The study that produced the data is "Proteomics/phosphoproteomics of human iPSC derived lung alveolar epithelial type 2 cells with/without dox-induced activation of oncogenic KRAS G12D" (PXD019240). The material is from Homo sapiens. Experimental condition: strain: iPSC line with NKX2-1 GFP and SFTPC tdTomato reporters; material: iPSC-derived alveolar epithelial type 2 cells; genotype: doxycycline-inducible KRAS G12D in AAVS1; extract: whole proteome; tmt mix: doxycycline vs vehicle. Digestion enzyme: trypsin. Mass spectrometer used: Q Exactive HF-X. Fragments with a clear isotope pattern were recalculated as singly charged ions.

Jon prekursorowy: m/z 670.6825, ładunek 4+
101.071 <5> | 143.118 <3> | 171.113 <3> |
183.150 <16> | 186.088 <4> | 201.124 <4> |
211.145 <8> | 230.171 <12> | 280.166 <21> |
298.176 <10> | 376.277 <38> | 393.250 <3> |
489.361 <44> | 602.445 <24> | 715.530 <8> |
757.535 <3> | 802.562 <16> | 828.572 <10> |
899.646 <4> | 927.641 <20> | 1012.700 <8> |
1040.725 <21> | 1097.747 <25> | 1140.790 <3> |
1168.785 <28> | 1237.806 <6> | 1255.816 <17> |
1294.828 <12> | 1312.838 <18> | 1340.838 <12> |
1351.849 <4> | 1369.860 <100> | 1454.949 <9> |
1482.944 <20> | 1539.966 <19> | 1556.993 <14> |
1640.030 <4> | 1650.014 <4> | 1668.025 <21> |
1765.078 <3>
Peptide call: [TMT6plex]-AK[TMT6plex]VAVLGASGGIGQPLSLLLK[TMT6plex]
Est. probability: 0.99
Formula: C115[13C]12H222N27[15N]3O31
Calculated mass: 2678.7031 Da
Share of listed intensity explained: 95%
Bonds covered: 18 of 20
Source protein: Malate dehydrogenase, mitochondrial (MDH2, P40926)
Position in protein: 25-45
Species: Homo sapiens
Neutral mass: 2678.701 Da
Peptide ends: one end was not made by the enzyme
Residues the ladder does not order: A1-V3
Marked peaks: 101.071 -> imm Q, 143.118 -> int(VA-CO), 171.113 -> int(VA), 183.150 -> int(PL-CO), 186.088 -> int(GQ), 201.124 -> int(LS), 211.145 -> int(PL), 230.171 -> cleaved tag, 280.166 -> int(PLS-H2O), 298.176 -> int(PLS), 376.277 -> y1, 489.361 -> y2, 602.445 -> y3, 715.530 -> y4, 757.535 -> b3, 802.562 -> y5, 828.572 -> b4, 899.646 -> a5, 927.641 -> b5, 1012.700 -> y7, 1040.725 -> b6, 1097.747 -> b7, 1140.790 -> a8, 1168.785 -> b8, 1237.806 -> b9-H2O, 1255.816 -> b9, 1294.828 -> b10-H2O, 1312.838 -> b10, 1351.849 -> b11-H2O, 1369.860 -> b11, 1454.949 -> a12, 1482.944 -> b12, 1539.966 -> b13, 1640.030 -> a14, 1650.014 -> b14-H2O, 1668.025 -> b14, 1765.078 -> b15